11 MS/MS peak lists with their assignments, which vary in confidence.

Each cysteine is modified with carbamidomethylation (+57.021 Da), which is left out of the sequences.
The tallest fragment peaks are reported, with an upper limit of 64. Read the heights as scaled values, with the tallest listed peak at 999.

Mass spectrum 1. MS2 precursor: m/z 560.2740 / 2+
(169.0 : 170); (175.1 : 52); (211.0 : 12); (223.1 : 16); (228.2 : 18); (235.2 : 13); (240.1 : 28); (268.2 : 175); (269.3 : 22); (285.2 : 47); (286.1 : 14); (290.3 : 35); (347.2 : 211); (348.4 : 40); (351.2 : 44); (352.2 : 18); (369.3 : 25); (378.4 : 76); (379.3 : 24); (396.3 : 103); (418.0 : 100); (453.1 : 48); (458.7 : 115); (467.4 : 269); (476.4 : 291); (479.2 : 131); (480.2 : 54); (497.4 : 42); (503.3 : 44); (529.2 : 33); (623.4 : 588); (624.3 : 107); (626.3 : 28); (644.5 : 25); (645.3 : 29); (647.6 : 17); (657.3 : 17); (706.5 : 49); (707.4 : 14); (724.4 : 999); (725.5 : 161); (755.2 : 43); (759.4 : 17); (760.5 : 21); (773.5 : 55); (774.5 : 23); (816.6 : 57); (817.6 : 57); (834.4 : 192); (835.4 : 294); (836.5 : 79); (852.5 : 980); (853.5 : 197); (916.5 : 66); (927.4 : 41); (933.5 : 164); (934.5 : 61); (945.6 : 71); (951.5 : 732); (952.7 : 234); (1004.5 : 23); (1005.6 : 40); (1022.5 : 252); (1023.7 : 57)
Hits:
1. PAVQTFEGDR (confidence 99%)
Precursor mass error: -2.0 ppm
Share of listed intensity explained: 82%
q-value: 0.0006
Source protein: Surfactin synthase subunit 1 (srfAA, P27206)
Fragment matches:
mz,ion
724.4,y6
852.5,y7
951.5,y8
623.4,y5
835.4,y7-NH3
476.4,y4 or y8++
467.4,y8-H2O++
1022.5,y9
952.7,y8 M+1
347.2,y3
853.5,y7 M+1
834.4,y7-H2O
268.2,b3
169.0,b2
933.5,y8-H2O
725.5,y6 M+1
624.3,y5 M+1
396.3,b4
836.5,y7-NH3 M+1
378.4,b4-H2O
945.6,b9
773.5,b7
175.1,y1
497.4,b5
1005.6,y9-NH3
290.3,y2
644.5,b6
1004.5,y9-H2O
774.5,b7 M+1

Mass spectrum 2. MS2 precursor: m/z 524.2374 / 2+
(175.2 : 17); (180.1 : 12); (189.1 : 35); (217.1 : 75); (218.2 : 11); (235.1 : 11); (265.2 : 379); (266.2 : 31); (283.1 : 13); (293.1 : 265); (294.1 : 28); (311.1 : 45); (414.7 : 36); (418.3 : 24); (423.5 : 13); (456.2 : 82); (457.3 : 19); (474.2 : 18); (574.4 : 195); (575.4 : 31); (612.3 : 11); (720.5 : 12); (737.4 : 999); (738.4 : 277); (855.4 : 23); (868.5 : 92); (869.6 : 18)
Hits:
1. [+42.0106]-HMYGVNER (confidence 90%)
Precursor mass error: -0.1 ppm
Share of listed intensity explained: 77%
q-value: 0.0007
Source protein: Small ribosomal subunit protein uS4 (rpsD, P21466)
Fragment matches:
mz,ion
737.4,y6
738.4,y6 M+1
293.1,b2-H2O
574.4,y5
868.5,y7
456.2,b3-H2O
311.1,b2
575.4,y5 M+1
418.3,y3
855.4,b7-H2O
457.3,b3-H2O M+1
474.2,b3
869.6,y7 M+1
175.2,y1
283.1,a2
180.1,b1
612.3,b5-H2O

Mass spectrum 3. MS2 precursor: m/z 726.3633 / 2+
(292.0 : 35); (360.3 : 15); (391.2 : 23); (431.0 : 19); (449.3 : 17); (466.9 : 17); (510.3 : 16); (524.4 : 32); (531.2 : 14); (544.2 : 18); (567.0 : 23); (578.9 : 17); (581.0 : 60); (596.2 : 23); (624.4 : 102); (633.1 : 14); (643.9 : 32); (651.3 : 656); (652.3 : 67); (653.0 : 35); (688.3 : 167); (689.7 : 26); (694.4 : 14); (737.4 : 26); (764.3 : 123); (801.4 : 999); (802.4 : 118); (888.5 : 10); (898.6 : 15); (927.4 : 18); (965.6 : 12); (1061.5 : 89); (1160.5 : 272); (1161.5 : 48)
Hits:
1. ARQ[+0.9840]M[+15.9949]ALLPYVSGE (confidence 95%)
Precursor mass error: -0.4 ppm
Share of listed intensity explained: 88%
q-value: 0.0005
Source protein: Small ribosomal subunit protein bS18 (rpsR, P21475)
Fragment matches:
mz,ion
801.4,b7
651.3,y6
1160.5,b10
688.3,b6
764.3,y7
802.4,b7 M+1
624.4,b11++
1061.5,b9
652.3,y6 M+1
581.0,b10++
1161.5,b10 M+1
653.0,b12++
292.0,y3
391.2,y4

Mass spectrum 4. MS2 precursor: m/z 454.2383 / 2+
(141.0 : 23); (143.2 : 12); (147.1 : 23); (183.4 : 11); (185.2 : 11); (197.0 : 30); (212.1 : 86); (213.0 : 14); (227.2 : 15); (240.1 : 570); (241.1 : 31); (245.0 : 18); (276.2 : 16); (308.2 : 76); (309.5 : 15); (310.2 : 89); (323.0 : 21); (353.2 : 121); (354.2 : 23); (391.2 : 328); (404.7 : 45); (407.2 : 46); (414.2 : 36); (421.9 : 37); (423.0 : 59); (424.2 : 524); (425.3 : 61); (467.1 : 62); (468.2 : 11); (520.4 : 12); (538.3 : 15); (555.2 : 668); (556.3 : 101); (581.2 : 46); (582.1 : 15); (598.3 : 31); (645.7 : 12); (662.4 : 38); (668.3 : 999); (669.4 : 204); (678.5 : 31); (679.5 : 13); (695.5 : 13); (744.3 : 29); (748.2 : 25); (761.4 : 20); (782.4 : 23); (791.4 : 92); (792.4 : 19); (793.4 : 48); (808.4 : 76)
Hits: unknown

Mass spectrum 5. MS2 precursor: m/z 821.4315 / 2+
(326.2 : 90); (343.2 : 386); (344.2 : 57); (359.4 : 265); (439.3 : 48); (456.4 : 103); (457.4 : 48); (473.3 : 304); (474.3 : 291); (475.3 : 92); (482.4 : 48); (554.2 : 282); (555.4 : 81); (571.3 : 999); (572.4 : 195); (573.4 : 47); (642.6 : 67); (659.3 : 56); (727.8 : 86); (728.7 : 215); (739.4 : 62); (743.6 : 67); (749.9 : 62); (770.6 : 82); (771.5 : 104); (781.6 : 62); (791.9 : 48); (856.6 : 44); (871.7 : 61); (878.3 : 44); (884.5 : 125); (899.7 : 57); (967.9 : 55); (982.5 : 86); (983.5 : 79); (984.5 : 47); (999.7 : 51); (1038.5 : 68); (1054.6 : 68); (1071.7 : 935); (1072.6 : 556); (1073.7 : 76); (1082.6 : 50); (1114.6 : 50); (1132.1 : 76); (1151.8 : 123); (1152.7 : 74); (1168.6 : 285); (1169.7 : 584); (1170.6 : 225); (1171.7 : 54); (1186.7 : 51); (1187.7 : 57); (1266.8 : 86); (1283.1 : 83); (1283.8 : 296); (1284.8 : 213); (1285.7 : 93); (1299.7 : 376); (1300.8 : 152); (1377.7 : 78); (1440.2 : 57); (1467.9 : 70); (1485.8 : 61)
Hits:
1. RADLDAQ[+0.9840]LVADNIAR (confidence 90%)
Precursor mass error: +0.2 ppm
Share of listed intensity explained: 73%
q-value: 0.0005
Source protein: Small ribosomal subunit protein uS3 (rpsC, P21465)
Fragment matches:
mz,ion
571.3,b5
1071.7,y10
1169.7,b11
1072.6,y10 M+1
343.2,b3
1299.7,y12
473.3,y4
1283.8,b12
1168.6,y11-H2O
554.2,b5-NH3
359.4,y3
1170.6,b11 M+1
1284.8,b12 M+1
572.4,b5 M+1
1300.8,y12 M+1
884.5,b8
1151.8,b11-H2O
771.5,b7
456.4,b4
326.2,b3-NH3
1266.8,b12-NH3
982.5,y9-H2O
555.4,b5-NH3 M+1
871.7,y8
1485.8,y14
659.3,y6
1186.7,y11
439.3,b4-NH3
856.6,a8

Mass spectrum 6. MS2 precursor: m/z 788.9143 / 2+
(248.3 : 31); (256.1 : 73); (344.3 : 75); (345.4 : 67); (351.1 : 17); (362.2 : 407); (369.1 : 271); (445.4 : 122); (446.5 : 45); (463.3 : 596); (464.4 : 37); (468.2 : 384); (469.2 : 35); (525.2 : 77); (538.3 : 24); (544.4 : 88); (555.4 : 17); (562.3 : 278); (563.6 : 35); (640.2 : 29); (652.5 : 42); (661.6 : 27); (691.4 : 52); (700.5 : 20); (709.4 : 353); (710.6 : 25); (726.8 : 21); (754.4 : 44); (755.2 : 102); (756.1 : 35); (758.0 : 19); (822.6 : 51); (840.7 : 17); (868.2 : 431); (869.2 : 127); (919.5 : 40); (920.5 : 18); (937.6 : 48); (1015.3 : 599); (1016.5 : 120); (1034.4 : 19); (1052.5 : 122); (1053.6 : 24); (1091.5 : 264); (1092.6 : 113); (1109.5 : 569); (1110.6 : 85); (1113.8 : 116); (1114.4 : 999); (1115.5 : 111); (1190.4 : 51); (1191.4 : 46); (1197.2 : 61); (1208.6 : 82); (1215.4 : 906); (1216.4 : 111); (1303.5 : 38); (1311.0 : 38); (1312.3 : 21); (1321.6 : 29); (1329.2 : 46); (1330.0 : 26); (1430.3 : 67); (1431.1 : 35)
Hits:
1. [+27.9949]-VQLVGDDLFVTNTK (confidence 90%)
Precursor mass error: -0.2 ppm
Share of listed intensity explained: 86%
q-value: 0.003
Source protein: Enolase (eno, P37869)
Fragment matches:
mz,ion
1114.4,b10
1215.4,b11
1015.3,b9
463.3,y4
1109.5,y10
868.2,b8
362.2,y3
468.2,b4
709.4,y6
562.3,y5
369.1,b3
1091.5,y10-H2O
869.2,b8 M+1
1052.5,y9
1092.6,y10-H2O M+1
1115.5,b10 M+1
1216.4,b11 M+1
755.2,b7
544.4,y5-H2O
1110.6,y10 M+1
1208.6,y11
525.2,b5
256.1,b2
691.4,y6-H2O
1190.4,y11-H2O
937.6,y8
919.5,y8-H2O
1303.5,y12-H2O
464.4,y4 M+1
756.1,b7 M+1
248.3,y2
640.2,b6
1321.6,y12
710.6,y6 M+1
1053.6,y9 M+1
1034.4,y9-H2O
920.5,y8-H2O M+1
351.1,b3-H2O

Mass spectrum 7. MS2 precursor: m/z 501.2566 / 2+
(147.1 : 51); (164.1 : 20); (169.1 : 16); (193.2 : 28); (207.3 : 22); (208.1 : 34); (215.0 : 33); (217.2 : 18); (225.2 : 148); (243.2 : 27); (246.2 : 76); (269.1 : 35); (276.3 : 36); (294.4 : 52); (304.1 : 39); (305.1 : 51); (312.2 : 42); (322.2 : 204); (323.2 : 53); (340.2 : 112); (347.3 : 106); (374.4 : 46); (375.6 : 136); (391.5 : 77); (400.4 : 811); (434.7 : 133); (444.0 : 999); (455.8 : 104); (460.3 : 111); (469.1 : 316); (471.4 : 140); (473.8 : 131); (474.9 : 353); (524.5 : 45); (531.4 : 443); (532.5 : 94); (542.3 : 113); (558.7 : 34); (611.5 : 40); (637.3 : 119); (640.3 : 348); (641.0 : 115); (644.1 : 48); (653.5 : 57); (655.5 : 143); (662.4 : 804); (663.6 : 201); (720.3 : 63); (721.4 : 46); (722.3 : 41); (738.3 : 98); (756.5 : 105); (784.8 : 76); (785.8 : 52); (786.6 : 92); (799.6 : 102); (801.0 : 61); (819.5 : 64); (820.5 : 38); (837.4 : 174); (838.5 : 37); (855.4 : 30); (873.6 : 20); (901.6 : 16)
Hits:
1. N[+0.9840]SHMALTVK (confidence 99%)
Precursor mass error: -2.5 ppm
Share of listed intensity explained: 60%
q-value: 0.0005
Source protein: Cell wall-associated protease (wprA, P54423)
Fragment matches:
mz,ion
444.0,y8++
400.4,y7++
662.4,y6
531.4,y5
322.2,b3-H2O
663.6,y6 M+1
837.4,b8-H2O
655.5,b6
471.4,b4
637.3,b6-H2O
542.3,b5
340.2,b3
460.3,y4
347.3,y3
756.5,b7
799.6,y7
532.5,y5 M+1
246.2,y2
147.1,y1
312.2,a3
855.4,b8

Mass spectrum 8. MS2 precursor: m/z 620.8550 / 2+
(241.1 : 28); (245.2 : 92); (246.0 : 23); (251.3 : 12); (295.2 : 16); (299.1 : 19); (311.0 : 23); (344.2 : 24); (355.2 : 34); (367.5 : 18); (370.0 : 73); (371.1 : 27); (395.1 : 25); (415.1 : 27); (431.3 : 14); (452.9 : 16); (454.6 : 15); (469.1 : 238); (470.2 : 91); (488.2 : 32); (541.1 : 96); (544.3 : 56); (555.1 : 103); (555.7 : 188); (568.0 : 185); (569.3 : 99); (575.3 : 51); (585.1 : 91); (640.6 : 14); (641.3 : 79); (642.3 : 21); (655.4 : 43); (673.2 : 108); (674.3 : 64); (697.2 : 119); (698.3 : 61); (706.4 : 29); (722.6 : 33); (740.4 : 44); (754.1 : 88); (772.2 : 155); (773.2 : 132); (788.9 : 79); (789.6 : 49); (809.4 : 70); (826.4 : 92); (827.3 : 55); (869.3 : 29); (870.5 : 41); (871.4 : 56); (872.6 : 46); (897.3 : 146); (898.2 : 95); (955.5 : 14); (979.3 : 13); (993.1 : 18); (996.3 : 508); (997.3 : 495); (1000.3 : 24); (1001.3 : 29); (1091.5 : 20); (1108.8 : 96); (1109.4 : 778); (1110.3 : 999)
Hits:
1. [+27.9949]-LVEVVEEAVII (confidence 85%)
Precursor mass error: -0.6 ppm
Share of listed intensity explained: 49%
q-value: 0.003
Source protein: Small ribosomal subunit protein uS17 (rpsQ, P12874)
Fragment matches:
mz,ion
1109.4,b10
996.3,b9
469.1,b4
568.0,b5
772.2,y7
897.3,b8
697.2,b6
673.2,y6
898.2,b8 M+1
245.2,y2
826.4,b7
470.2,b4 M+1
754.1,y7-H2O
370.0,b3
698.3,b6 M+1
871.4,y8
544.3,y5
827.3,b7 M+1
869.3,a8
241.1,b2
415.1,y4
1000.3,y9
344.2,y3
1091.5,b10-H2O

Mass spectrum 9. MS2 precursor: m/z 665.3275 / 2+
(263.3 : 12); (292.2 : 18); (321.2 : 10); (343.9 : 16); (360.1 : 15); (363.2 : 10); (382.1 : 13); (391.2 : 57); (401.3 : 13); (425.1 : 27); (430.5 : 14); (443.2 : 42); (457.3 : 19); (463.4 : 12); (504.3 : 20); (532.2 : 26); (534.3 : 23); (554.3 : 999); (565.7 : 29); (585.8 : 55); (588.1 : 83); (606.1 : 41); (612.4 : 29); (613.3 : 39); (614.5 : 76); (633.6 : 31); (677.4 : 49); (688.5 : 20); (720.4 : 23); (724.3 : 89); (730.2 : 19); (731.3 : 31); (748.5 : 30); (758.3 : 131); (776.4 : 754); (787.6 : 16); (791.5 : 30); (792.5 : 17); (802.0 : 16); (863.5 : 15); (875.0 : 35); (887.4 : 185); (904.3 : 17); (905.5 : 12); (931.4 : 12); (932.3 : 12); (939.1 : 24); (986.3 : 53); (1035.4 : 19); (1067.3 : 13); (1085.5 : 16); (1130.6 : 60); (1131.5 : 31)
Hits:
1. EDVVYAVPGHPF (confidence 99%)
Precursor mass error: +0.3 ppm
Share of listed intensity explained: 69%
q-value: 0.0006
Source protein: Uncharacterized protein YabN (yabN, P37556)
Fragment matches:
mz,ion
554.3,y5
776.4,b7
887.4,y8
758.3,b7-H2O
724.3,y7
588.1,b5-H2O
677.4,b6
443.2,b4
606.1,b5
425.1,b4-H2O

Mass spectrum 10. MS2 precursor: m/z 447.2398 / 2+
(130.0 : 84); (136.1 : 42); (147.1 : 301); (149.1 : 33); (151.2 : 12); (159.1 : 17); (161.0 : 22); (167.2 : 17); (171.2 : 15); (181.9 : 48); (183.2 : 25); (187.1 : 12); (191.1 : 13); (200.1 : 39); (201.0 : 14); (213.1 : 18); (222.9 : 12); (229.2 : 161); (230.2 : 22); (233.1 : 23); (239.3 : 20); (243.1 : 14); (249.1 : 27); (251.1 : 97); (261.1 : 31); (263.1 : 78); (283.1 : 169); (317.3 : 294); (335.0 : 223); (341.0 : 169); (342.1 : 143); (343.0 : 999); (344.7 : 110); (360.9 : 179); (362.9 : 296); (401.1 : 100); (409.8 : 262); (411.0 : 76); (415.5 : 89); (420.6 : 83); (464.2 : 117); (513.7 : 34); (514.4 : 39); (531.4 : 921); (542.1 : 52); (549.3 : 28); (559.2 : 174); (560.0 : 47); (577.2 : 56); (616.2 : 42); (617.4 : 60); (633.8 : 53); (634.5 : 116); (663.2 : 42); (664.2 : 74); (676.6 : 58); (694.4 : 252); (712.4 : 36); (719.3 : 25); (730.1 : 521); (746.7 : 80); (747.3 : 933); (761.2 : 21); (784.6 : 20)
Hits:
1. [+27.9949]-GNYTLGIK (confidence 85%)
Precursor mass error: -0.4 ppm
Share of listed intensity explained: 38%
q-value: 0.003
Source protein: Large ribosomal subunit protein uL5 (rplE, P12877)
Fragment matches:
mz,ion
747.3,b7
531.4,y5
147.1,y1
317.3,y3
694.4,y6
464.2,b4
130.0,y1-NH3
577.2,b5
136.1,immonium Y
616.2,b6-H2O
200.1,b2
514.4,y5-NH3
549.3,a5

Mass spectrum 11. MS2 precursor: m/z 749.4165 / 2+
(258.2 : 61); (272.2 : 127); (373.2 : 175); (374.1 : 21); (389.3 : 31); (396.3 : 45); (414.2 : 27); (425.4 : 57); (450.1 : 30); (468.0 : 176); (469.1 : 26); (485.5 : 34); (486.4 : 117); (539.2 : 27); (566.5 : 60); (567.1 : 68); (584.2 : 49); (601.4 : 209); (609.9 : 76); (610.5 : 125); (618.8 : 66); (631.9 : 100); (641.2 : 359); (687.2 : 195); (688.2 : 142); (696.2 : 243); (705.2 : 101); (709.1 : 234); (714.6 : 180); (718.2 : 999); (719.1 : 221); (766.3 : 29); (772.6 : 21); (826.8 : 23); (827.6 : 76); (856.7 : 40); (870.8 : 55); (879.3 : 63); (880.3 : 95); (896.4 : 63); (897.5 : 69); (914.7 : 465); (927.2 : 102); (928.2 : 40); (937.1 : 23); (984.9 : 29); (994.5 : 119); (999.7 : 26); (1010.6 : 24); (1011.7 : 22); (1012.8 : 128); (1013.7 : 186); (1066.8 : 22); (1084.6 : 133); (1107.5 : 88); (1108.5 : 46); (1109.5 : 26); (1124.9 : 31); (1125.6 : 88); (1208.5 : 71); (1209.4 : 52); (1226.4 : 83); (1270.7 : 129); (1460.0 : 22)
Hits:
1. QVGEAVSILN[+0.9840]LTPR (confidence 98%)
Precursor mass error: -0.9 ppm
Share of listed intensity explained: 34%
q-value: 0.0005
Source protein: Large ribosomal subunit protein uL22 (rplV, P42060)
Fragment matches:
mz,ion
914.7,y8
601.4,y5
1013.7,y9
714.6,y6
373.2,y3
1084.6,y10
1270.7,y12
1012.8,b10
272.2,y2
994.5,b10-H2O
486.4,y4
1125.6,b11
827.6,y7
566.5,b6-H2O
396.3,b4-H2O
485.5,b5
414.2,b4
1066.8,y10-H2O
374.1,y3 M+1

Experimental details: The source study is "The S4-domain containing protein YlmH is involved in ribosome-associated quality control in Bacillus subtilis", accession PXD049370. Source organism: Bacillus subtilis subsp. subtilis str. 168. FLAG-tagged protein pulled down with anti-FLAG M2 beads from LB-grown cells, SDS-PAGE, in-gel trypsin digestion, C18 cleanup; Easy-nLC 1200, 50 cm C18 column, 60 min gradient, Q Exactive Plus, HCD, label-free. Enzyme used for proteolysis: trypsin. Spectra from Q Exactive Plus. Low-resolution MS/MS; allow 0.5 m/z on fragment masses.